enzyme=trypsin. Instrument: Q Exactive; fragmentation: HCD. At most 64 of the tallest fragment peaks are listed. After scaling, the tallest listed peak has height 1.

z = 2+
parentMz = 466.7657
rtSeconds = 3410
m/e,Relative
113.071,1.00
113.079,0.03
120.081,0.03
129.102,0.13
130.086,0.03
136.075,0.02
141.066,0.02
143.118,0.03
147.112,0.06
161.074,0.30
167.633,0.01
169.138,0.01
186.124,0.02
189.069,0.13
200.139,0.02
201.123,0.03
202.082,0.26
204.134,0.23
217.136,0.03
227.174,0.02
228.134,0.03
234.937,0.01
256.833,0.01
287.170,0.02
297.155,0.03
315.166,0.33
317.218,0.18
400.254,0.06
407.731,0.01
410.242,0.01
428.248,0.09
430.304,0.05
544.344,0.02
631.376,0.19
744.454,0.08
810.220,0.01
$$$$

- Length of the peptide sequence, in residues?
  9 residues in total.

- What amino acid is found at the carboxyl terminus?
  Lysine, symbol K.

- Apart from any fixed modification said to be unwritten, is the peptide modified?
  No, none.

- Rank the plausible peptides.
  GMISNLLGK
ID confidence: 99%

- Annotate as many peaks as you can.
  129.102 (y1-H2O), 130.086 (y1-NH3), 147.112 (y1), 161.074 (a2), 186.124 (y2-H2O), 189.069 (b2), 204.134 (y2), 297.155 (internal ISN-H2O), 315.166 (internal ISN), 317.218 (y3), 428.248 (internal ISNL), 430.304 (y4), 544.344 (y5), 631.376 (y6), 744.454 (y7)